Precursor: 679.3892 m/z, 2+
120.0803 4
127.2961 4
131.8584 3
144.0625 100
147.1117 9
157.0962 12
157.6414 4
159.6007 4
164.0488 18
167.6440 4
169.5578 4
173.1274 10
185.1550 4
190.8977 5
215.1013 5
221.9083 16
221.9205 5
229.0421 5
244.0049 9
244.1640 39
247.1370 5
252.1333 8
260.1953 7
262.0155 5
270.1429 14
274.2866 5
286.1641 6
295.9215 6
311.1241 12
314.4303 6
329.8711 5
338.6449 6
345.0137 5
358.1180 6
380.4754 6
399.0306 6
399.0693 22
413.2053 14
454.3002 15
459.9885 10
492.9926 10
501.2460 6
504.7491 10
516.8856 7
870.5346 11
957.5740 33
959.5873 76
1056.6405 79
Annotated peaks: 1056.6405 -> y10 | 959.5873 -> y9 | 147.1117 -> y1 | 260.1953 -> y2 | 215.1013 -> b2 | 120.0803 -> Imm-F
ID: VDSPPAIFATVLK (good, 90%)
Neutral mass: 1356.764 Da; Order taken from the database: V1-D2, P5-V11

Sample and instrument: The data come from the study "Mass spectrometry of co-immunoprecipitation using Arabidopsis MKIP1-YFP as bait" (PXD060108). The sample comes from Arabidopsis thaliana. Conditions of this sample: strain: Col-0; extract: anti-YFP co-immunoprecipitate. The proteins were cleaved with trypsin. Acquired on Q Exactive. Processing: isotope clusters collapsed and converted to charge 1; other peaks left as measured.